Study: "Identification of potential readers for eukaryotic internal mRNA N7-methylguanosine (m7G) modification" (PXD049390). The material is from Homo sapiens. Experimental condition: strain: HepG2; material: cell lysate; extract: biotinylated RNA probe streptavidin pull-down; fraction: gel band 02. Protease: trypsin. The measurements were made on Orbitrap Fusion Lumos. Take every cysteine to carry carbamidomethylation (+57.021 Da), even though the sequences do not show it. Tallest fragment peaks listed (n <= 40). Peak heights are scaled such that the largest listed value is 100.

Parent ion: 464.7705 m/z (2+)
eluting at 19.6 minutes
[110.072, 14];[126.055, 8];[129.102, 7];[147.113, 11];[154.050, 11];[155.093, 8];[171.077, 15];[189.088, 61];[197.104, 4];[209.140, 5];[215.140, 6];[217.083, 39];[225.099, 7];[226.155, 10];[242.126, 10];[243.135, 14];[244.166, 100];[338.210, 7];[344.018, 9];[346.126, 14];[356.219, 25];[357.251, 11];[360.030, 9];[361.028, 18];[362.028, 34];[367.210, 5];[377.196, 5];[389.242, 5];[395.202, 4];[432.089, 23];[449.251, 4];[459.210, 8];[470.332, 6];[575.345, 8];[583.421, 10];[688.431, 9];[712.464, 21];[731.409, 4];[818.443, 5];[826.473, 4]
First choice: SEEILIPK
Confidence: 0.99
Mods: none | Calculated mass: 927.5277 Da | Error: -1.3 ppm | Share of listed intensity explained: 60% | Cleavages seen: 6 of 7 | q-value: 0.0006 | Protein: Zinc finger CCCH domain-containing protein 7A (ZC3H7A, Q8IWR0) | Location: 78-85 | Protein's organism: Homo sapiens | Residues the ladder does not order: S1-E2
Fragment annotation: 244.166 (y2); 189.088 (a2); 217.083 (b2); 356.219 (internal EIL); 712.464 (y6); 243.135 (internal EI); 346.126 (b3); 357.251 (y3); 147.113 (y1); 583.421 (y5); 226.155 (y2-H2O); 459.210 (b4); 129.102 (y1-H2O); 338.210 (internal EIL-H2O); 215.140 (internal EI-CO); 470.332 (y4)